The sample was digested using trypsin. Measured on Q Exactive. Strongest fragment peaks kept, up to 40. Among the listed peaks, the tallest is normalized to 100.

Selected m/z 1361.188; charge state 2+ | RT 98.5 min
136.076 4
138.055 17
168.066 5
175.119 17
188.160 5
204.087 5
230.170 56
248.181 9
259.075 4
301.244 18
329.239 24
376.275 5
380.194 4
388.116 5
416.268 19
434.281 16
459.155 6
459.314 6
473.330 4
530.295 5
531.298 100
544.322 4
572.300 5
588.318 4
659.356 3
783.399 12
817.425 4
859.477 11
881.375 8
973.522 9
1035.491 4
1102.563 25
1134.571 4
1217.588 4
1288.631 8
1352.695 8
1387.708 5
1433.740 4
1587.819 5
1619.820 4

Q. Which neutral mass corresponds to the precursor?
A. In daltons, 2720.361, from (m/z − 1.00728) × 2.

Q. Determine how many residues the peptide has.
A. The peptide is 25 residues long.

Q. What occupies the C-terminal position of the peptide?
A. R (arginine).

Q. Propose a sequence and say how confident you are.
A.
  [TMT6plex]-VSN[Deamidated]GAGTMSVSLVADENPFAQGALR (high)

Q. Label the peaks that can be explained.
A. y1 175.12; whole tag 230.17; a1 301.24; b1 329.24; b2 416.27; b3 531.30; y5 544.32; b4 588.32; b5 659.36; b7 817.43; y8 859.48; y9 973.52; b9 1035.49; y10 1102.56; b10 1134.57; y11 1217.59; y12 1288.63; y13 1387.71; b13 1433.74; y15 1587.82; b15 1619.82

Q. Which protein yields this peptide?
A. Gelsolin (GSN, Q3SX14), residues 252 to 276.